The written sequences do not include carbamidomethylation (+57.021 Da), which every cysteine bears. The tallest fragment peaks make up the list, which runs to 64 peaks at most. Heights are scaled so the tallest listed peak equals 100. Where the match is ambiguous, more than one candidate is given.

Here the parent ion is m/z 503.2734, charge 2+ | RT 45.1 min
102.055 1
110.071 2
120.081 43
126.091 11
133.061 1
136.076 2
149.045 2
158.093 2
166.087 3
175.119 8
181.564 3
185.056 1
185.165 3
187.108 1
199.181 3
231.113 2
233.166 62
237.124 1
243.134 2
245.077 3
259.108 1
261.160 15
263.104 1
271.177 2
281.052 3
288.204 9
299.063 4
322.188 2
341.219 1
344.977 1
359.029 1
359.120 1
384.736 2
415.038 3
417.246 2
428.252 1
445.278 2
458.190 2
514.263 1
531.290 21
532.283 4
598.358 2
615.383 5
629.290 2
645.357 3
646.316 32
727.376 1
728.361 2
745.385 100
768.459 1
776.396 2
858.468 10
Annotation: y1 +R = 175.119, y2 +L = 288.204, y3 +E = 417.246, y4 +N = 531.290, y5 +D = 646.316, y6 +V = 745.385, y7 +I = 858.468, b2 +FI = 261.160, y1-NH3 = 158.093, y2-NH3 = 271.177, y4-NH3 = 514.263, y5-NH3 = 629.290, y6-H2O = 727.376, y6-NH3 = 728.361, a2 = 233.166, int EL = 243.134, int DNE = 359.120, int VDNE = 458.190, imm(E) = 102.055, imm(F) = 120.081
Best candidate: FIVDNELR
Chance of being right: 99%
Calculated monoisotopic mass: 1004.5291 Da; Matched intensity: 80%; Bond coverage: 7 of 7; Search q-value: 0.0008; Measured neutral mass: 1004.532 Da

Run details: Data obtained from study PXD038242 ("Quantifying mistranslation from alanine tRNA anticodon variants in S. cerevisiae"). Taxonomy: Saccharomyces cerevisiae. Recorded for this sample: material: cells; medium: medium lacking leucine and uracil. The protein sample was treated with trypsin for digestion. Precursors were fragmented using HCD; instrument: Orbitrap Eclipse.